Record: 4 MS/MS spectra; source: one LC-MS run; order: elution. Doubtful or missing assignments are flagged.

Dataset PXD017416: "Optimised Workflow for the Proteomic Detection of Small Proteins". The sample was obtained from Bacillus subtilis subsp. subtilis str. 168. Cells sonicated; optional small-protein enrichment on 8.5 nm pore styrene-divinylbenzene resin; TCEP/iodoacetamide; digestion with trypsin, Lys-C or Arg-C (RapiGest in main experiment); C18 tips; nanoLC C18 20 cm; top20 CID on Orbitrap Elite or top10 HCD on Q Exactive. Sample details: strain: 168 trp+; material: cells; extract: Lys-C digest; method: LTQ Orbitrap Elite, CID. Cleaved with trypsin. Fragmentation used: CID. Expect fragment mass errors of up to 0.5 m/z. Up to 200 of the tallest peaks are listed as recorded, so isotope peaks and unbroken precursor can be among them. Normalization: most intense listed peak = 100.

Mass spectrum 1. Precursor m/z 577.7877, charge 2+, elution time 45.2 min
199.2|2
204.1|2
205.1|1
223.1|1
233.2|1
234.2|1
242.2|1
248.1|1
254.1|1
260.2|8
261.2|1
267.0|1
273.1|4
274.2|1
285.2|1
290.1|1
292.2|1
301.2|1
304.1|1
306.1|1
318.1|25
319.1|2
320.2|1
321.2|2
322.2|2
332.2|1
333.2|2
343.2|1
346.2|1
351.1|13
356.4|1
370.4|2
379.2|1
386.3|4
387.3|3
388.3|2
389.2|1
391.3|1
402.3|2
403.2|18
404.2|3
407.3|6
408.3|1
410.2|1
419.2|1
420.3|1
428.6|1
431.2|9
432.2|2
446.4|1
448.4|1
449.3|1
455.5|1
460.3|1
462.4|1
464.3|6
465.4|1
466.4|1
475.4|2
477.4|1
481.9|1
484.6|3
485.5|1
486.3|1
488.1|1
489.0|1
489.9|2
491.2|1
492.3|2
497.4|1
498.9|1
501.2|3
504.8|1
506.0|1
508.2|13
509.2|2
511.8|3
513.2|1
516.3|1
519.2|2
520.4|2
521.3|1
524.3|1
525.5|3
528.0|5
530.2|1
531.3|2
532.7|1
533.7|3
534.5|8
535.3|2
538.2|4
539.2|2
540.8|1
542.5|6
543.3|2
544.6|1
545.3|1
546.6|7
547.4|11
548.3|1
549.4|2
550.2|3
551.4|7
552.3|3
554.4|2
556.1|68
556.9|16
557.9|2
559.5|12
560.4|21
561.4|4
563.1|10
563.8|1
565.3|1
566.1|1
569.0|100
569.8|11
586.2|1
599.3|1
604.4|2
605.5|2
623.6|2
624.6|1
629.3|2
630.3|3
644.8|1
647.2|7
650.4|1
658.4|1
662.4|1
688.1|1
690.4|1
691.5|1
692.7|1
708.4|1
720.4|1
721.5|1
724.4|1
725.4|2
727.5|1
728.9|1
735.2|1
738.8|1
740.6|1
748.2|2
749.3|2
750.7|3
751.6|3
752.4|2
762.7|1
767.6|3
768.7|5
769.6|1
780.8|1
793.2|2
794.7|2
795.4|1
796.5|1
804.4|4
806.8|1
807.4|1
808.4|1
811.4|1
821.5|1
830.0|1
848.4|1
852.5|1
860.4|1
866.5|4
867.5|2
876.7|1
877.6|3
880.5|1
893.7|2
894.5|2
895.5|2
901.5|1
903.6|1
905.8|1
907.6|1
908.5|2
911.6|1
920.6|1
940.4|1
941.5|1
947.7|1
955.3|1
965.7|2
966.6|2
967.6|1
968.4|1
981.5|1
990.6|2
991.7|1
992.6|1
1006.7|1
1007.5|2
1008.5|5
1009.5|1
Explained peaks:
| m/z | ion |
|---|---|
| 260.2 | y2 |
| 407.3 | y3 |
| 408.3 | y3 iso1 |
| 508.2 | y4 |
| 509.2 | y4 iso1 |
| 569.0 | precursor-H2O++ |
| 647.2 | b6 |
| 748.2 | b7 |
| 866.5 | y7 |
| 867.5 | y7 iso1 |
| 895.5 | b8 |
| 1008.5 | b9 |
| 1009.5 | b9 iso1 |
Candidate peptides:
#1 [+43.0058]-GSTDKDTFLK: 0.80

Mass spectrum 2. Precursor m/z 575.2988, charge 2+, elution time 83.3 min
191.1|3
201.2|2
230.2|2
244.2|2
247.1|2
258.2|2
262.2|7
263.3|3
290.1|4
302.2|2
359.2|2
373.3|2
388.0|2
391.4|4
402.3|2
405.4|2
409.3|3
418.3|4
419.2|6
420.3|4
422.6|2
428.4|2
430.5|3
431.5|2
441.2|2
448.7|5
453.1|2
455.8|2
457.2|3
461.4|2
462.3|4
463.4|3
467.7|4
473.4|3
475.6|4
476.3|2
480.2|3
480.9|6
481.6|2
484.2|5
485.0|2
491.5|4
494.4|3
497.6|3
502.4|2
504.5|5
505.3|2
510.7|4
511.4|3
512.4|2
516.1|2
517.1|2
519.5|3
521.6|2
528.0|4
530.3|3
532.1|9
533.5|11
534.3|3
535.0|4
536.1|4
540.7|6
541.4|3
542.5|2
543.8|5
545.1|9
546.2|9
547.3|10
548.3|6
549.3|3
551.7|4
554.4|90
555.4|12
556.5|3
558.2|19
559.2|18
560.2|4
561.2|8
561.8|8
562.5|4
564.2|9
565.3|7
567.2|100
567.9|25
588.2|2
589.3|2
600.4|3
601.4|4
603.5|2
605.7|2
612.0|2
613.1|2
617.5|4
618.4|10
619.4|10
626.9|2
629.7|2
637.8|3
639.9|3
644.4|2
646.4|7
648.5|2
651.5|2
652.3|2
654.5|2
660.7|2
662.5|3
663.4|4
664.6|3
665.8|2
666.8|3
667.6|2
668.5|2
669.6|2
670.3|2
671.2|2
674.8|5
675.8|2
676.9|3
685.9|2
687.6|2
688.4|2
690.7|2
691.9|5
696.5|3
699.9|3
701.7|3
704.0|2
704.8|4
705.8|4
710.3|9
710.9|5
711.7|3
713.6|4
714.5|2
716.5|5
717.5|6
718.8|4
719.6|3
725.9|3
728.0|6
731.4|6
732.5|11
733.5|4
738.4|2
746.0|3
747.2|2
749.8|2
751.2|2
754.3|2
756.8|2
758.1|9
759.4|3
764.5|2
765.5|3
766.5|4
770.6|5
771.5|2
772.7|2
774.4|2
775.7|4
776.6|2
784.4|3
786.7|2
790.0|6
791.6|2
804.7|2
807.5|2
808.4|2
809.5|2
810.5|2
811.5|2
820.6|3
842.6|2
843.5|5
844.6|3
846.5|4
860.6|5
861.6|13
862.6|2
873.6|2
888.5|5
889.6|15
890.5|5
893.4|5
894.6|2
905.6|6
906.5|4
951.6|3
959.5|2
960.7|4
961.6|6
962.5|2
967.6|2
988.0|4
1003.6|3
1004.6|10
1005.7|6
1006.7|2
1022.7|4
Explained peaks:
| m/z | ion |
|---|---|
| 191.1 | b1 |
| 290.1 | b2 |
| 419.2 | b3 |
| 532.1 | b4 |
| 547.3 | y4 |
| 567.2 | precursor-NH3++ |
| 618.4 | y5 |
| 759.4 | b6 |
| 888.5 | b7 |
| 1003.6 | b8 |
Candidate peptides:
#1 [+43.0058]-FVELAREDK: 0.85
Formula: C50H80N14O17; Calculated mass: 1148.5826 Da

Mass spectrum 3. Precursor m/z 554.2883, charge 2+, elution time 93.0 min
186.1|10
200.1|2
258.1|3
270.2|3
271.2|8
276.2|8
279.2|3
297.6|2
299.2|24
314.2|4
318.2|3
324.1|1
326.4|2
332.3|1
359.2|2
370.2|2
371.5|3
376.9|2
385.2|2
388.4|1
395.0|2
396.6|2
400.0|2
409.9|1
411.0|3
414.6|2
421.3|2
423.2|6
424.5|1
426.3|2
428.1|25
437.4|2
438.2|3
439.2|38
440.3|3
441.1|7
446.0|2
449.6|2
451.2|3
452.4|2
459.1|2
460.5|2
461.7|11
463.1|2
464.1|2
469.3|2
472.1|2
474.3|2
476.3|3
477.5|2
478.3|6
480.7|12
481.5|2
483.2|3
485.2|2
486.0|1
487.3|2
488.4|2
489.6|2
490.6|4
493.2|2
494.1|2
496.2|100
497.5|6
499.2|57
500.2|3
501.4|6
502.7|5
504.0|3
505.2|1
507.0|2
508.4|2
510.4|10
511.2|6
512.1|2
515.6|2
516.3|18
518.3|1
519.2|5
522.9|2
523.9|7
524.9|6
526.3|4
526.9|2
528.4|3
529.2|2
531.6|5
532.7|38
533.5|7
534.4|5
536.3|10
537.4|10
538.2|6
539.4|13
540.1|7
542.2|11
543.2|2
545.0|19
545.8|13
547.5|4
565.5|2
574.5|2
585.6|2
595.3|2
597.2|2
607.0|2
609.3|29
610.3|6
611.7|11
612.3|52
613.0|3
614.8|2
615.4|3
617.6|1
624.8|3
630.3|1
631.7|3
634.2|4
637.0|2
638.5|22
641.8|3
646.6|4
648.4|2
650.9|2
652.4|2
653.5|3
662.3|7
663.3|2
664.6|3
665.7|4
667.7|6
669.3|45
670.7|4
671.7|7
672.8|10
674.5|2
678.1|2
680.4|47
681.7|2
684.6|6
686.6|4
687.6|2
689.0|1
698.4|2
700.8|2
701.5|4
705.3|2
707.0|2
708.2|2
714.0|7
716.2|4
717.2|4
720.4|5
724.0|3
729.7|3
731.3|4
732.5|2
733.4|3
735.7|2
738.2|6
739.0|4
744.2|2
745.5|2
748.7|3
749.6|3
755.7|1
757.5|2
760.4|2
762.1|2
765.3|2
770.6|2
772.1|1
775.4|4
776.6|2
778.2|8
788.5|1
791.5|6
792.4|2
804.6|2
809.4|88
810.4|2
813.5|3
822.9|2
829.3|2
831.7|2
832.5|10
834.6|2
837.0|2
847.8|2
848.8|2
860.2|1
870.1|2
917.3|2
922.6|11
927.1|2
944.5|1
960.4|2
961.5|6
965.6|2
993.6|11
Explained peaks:
| m/z | ion |
|---|---|
| 186.1 | b2 |
| 258.1 | y2-H2O |
| 271.2 | a3 |
| 276.2 | y2 |
| 299.2 | b3 |
| 428.1 | b4 |
| 439.2 | y3 |
| 440.3 | y3 iso1 |
| 461.7 | y8++ |
| 496.2 | y4 |
| 499.2 | b5 |
| 500.2 | b5 iso1 |
| 609.3 | y5 |
| 610.3 | y5 iso1 |
| 612.3 | b6 |
| 662.3 | y6-H2O |
| 669.3 | b7 |
| 680.4 | y6 |
| 809.4 | y7 |
| 810.4 | y7 iso1 |
| 832.5 | b8 |
| 922.6 | y8 |
| 961.5 | b9 |
| 993.6 | y9 |
Candidate peptides:
#1 [+43.0058]-AAIEALGYEK: 0.90
Formula: C49H78N12O17; Calculated mass: 1106.5608 Da

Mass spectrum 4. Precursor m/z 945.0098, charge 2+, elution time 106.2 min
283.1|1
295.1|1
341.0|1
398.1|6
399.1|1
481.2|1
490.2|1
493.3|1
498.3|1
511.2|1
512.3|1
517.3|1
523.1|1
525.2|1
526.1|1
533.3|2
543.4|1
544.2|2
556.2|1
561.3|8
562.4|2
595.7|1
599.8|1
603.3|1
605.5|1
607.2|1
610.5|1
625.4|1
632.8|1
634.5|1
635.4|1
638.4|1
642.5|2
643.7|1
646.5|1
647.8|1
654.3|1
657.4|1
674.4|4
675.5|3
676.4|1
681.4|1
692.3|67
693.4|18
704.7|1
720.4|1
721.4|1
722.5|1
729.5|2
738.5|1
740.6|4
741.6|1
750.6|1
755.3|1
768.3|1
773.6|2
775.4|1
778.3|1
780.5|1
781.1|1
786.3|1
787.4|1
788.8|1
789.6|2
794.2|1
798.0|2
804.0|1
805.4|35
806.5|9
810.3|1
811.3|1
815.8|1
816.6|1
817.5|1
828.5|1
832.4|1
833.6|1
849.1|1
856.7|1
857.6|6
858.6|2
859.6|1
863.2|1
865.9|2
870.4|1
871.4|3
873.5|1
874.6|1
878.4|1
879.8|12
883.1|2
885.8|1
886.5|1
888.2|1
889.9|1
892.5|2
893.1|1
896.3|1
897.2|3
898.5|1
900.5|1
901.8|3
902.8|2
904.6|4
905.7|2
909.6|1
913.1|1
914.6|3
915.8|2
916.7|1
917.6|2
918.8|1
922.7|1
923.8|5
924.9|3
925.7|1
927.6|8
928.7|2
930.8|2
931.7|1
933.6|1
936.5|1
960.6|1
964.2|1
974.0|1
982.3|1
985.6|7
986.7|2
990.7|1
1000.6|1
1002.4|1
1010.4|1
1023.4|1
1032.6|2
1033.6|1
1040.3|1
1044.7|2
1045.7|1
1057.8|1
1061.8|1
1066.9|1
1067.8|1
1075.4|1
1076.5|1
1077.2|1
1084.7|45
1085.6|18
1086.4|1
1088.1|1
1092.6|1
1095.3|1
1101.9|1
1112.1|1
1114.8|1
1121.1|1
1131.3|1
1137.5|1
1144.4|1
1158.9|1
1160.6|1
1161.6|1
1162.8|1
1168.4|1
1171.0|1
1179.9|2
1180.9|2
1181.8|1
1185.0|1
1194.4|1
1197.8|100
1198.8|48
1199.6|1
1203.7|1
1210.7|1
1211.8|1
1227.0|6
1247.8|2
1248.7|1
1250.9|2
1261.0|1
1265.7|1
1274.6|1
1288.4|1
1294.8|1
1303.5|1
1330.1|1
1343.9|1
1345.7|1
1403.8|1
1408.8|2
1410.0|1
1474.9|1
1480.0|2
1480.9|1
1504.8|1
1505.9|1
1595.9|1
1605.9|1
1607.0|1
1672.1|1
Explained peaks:
| m/z | ion |
|---|---|
| 674.4 | y6-H2O |
| 692.3 | y6 |
| 693.4 | y6 iso1 |
| 740.6 | b13++ |
| 798.0 | b14++ |
| 805.4 | y7 |
| 806.5 | y7 iso1 |
| 857.6 | b7 |
| 858.6 | b7 iso1 |
| 879.8 | b15++ |
| 904.6 | y8 |
| 905.7 | y8 iso1 |
| 985.6 | b8 |
| 986.7 | b8 iso1 |
| 1032.6 | y9 |
| 1033.6 | y9 iso1 |
| 1084.7 | b9 |
| 1085.6 | b9 iso1 |
| 1179.9 | b10-H2O |
| 1180.9 | b10-NH3 |
| 1181.8 | b10-NH3 iso1 |
| 1197.8 | b10 |
| 1198.8 | b10 iso1 |
Candidate peptides:
#1 [+57.0215]-LLTTRSQQVLPNADYL: 0.70